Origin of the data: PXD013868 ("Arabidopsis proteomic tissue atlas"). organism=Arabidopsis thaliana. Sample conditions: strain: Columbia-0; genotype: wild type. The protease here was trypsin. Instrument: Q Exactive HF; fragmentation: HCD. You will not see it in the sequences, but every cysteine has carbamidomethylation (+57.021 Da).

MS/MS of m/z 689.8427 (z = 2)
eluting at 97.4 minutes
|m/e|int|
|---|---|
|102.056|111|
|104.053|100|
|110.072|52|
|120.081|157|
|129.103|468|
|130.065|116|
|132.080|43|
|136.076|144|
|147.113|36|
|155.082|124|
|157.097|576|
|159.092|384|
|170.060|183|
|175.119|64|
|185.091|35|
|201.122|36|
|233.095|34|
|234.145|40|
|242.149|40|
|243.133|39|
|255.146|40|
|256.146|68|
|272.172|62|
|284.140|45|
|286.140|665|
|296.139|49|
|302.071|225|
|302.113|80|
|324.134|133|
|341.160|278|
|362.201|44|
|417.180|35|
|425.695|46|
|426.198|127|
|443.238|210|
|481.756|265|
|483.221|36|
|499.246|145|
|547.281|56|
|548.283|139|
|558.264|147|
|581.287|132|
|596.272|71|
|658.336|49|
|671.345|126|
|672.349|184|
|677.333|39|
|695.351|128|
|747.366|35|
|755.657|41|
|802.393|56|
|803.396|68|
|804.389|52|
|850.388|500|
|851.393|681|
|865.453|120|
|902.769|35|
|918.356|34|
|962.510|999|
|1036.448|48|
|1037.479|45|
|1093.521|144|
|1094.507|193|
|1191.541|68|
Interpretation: GVEMPGLFWGASK
Estimated probability: 0.99
Chemical formula: C64H95N15O17S | Calculated monoisotopic mass: 1377.6751 Da | Backbone bonds with an ion: 9 of 12 | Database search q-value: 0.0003 | Stretches of unproven order: G1-V2, G6-L7, G10-A11
Fragment ions: [(102.056, "immonium E"), (104.053, "immonium M"), (120.081, "immonium F"), (129.103, "a2"), (147.113, "y1"), (155.082, "int. PG"), (157.097, "b2"), (159.092, "immonium W"), (234.145, "y2"), (286.140, "b3"), (362.201, "y4"), (417.180, "b4"), (481.756, "y9²⁺"), (547.281, "y10²⁺"), (548.283, "y5"), (658.336, "int. PGLFWG"), (695.351, "y6"), (865.453, "y8"), (962.510, "y9")]